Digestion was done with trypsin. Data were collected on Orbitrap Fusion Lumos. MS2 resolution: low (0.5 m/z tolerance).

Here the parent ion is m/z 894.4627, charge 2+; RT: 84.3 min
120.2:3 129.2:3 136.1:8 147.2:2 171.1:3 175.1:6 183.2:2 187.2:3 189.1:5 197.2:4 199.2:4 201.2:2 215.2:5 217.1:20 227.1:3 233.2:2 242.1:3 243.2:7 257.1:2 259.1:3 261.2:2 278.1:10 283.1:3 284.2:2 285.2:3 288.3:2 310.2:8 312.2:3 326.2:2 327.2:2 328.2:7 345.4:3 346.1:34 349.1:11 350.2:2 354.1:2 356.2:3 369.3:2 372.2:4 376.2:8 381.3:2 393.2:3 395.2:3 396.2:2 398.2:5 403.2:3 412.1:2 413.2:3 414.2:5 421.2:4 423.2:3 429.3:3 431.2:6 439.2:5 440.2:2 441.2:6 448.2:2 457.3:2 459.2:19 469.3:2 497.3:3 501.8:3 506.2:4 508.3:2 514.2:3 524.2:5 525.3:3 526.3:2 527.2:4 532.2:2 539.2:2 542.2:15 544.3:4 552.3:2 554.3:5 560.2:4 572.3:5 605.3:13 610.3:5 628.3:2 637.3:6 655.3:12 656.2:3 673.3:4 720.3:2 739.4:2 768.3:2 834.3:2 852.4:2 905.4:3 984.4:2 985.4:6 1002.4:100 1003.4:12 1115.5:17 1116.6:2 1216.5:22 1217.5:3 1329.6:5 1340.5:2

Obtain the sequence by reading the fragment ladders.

A precursor at m/z 894.4627 with charge 2+ means a neutral mass of 1786.911 Da.

y fragments, read from the C-terminus, starting with one water and one proton (19.018):
y1 175.1: +156.1 = R
y 393.2: +218.1 = maybe A + F, or A + M(+15.99), or M + S; order not shown
y 506.2: +113.0 = L/I
y 605.3: +99.1 = V
y 720.3: +115.0 = D
y 834.3: +114.0 = N
y 905.4: +71.1 = A
y 1002.4: +97.0 = P
y 1115.5: +113.1 = L/I
y 1216.5: +101.0 = T
y 1329.6: +113.1 = L/I
Beyond the last y ion, up to the whole peptide (MH+): 458.3 = an open gap

For the b series, read from the N-terminus and start from a proton (1.007):
b2 217.1: +216.1 = maybe D + T, or E + S; order not shown
b3 346.1: +129.0 = E
b4 459.2: +113.1 = L/I
b5 572.3: +113.1 = L/I
b6 673.3: +101.0 = T

Putting the steps together: [216.1]ELLTLPANDVL[218.1]R. This is not a full sequence. Mass does not tell L from I, so L stands for either.

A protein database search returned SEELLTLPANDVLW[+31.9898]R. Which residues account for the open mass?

216.1 Da is SE, whose residues add up to 216.075.
218.1 Da is W[+31.9898], whose residues add up to 218.069.
Whole peptide: calculated 1786.910 Da, measured 1786.911.

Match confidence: good
Explained peaks:
y1: 175.1
a2: 189.1
b2: 217.1
b3: 346.1
y2-NH3: 376.2
y2: 393.2
a4: 431.2
b4-H2O: 441.2
b4: 459.2
y3: 506.2
a5: 544.3
b5-H2O: 554.3
b5: 572.3
y4: 605.3
b6-H2O: 655.3
b6-H2O iso1: 656.2
b6: 673.3
y5: 720.3
b7-H2O: 768.3
y6: 834.3
y7: 905.4
y8-H2O: 984.4
y8: 1002.4
y8 iso1: 1003.4
y9: 1115.5
y9 iso1: 1116.6
y10: 1216.5
y10 iso1: 1217.5
y11: 1329.6